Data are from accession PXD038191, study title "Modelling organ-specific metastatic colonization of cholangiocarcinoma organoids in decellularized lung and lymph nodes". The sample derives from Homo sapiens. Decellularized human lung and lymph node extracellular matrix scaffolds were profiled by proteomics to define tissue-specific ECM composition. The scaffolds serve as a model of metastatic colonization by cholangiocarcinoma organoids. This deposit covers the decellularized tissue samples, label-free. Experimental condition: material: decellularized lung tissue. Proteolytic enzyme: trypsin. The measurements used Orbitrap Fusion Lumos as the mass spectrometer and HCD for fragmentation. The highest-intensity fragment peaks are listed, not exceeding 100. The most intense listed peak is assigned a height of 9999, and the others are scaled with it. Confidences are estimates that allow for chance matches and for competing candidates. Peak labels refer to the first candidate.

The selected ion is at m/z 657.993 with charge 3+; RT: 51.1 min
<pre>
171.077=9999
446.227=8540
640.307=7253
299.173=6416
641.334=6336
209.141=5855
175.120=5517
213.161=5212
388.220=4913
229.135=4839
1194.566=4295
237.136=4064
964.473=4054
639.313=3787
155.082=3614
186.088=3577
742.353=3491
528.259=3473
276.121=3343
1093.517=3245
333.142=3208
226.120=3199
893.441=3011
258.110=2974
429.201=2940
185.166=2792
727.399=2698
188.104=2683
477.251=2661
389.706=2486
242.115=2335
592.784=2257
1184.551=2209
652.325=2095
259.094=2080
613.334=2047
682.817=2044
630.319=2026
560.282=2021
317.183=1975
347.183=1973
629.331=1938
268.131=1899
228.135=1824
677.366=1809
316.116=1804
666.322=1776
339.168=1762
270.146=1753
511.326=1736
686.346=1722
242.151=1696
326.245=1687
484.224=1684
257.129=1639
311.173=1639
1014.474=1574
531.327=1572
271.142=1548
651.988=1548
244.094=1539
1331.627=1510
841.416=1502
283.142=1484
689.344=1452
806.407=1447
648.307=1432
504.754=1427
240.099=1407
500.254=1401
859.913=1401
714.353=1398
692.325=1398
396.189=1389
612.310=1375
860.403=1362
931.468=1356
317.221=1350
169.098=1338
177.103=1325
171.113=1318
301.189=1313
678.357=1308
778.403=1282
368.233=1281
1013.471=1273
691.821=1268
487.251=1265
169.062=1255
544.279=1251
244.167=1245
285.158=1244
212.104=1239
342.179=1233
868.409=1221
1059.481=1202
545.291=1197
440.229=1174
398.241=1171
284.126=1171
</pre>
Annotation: 209.141 is a2; 237.136 is b2; 317.221 is y3; 347.183 is b3-H2O; 389.706 is b6²⁺; 440.229 is b7²⁺; 477.251 is y4; 504.754 is b8²⁺; 528.259 is b4; 612.310 is y16³⁺; 641.334 is b5; 648.307 is b11²⁺; 651.988 is precursor-H2O³⁺; 652.325 is precursor-NH3³⁺; 666.322 is y12²⁺; 677.366 is y6; 682.817 is b12-H2O²⁺; 691.821 is b12²⁺; 692.325 is b12²⁺ iso1; 714.353 is y13-NH3²⁺; 778.403 is b6; 806.407 is y7; 859.913 is y15-NH3²⁺; 868.409 is y15²⁺; 893.441 is y8; 964.473 is y9; 1093.517 is y10; 1194.566 is y11; 1331.627 is y12
Peptide: HVQYIHTEASESLC[Carbamidomethyl]GLK
Assignment confidence: 99%
Monoisotopic mass: 1970.9520 Da | Explained intensity: 29% | Bond coverage: 13 of 16 | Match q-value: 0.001 | Organism: Homo sapiens | Order taken from the database: Q3-Y4, G15-K17